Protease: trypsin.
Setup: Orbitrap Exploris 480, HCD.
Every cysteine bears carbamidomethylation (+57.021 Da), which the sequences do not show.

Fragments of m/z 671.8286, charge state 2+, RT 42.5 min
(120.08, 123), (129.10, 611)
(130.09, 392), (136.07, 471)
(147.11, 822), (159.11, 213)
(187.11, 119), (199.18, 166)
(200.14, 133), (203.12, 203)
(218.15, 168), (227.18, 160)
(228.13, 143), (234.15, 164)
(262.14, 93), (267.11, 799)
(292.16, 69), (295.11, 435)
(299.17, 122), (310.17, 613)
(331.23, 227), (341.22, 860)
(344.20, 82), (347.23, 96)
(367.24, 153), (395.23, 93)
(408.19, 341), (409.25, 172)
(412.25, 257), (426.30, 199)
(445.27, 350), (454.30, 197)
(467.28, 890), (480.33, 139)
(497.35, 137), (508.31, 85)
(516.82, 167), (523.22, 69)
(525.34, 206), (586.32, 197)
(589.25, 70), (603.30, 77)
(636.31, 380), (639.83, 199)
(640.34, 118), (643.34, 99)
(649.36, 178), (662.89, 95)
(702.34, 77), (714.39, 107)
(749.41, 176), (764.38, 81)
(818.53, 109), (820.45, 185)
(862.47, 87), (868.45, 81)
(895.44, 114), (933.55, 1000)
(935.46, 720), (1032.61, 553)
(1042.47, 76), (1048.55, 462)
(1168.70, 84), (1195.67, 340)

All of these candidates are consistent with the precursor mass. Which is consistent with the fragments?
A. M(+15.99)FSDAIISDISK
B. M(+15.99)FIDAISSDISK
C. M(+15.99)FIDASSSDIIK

B: M(+15.99)FIDAISSDISK. Matched ions (b and y): 5 for A, 11 for B and 8 for C.

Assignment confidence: firm, 99%
Matched peaks: 120.08 imm(F), 129.10 y1-H2O, 130.09 y1-NH3, 147.11 y1, 234.15 y2, 267.11 a2, 295.11 b2, 344.20 b3-CH4SO, 347.23 y3, 408.19 b3, 523.22 b4, 636.31 y6, 639.83 precursor-CH4SO++, 643.34 b6-CH4SO, 749.41 y7, 820.45 y8, 935.46 y9, 1048.55 y10